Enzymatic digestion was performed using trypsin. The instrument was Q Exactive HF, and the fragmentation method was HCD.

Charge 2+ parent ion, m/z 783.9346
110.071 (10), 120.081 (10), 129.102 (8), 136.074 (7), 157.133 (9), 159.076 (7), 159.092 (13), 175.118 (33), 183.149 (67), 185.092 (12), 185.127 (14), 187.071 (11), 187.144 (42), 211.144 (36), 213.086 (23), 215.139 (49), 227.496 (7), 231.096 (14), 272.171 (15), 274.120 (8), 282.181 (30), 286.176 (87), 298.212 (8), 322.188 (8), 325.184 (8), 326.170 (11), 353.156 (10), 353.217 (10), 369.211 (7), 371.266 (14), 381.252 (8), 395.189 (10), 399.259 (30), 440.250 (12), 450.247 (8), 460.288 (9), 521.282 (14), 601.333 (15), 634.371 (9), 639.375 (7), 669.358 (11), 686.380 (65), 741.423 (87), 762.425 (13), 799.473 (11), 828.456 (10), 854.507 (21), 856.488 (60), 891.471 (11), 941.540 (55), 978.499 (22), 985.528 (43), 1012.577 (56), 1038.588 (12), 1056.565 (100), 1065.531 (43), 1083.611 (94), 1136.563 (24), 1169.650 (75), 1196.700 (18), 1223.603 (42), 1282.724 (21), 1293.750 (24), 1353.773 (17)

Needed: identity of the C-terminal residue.
R (arginine).

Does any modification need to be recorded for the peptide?
No reportable modification.

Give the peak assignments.
175.12 is y(1)+ | 741.42 is y(6)+ | 854.51 is y(7)+ | 941.54 is y(8)+ | 1012.58 is y(9)+ | 1083.61 is y(10)+ | 1196.70 is y(11)+ | 1293.75 is y(12)+ | 274.12 is b(2)+ | 353.16 is b(3)-H2O+ | 282.18 is int PIA | 353.22 is int PIAA | 369.21 is int SPIA | 440.25 is int PIAAS | 159.09 is imm W

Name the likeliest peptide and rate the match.
WSPIAASLPELVQR (almost certain, 99%)
Likely also present: ETISASSEQLAQFR (2+), giving 231.10 is b(2)+ | 322.19 is y(2)+ | 450.25 is y(3)+ | 521.28 is y(4)+ | 762.43 is y(6)+ | 891.47 is y(7)+ | 978.50 is y(8)+ | 1065.53 is y(9)+ | 1136.56 is y(10)+ | 1223.60 is y(11)+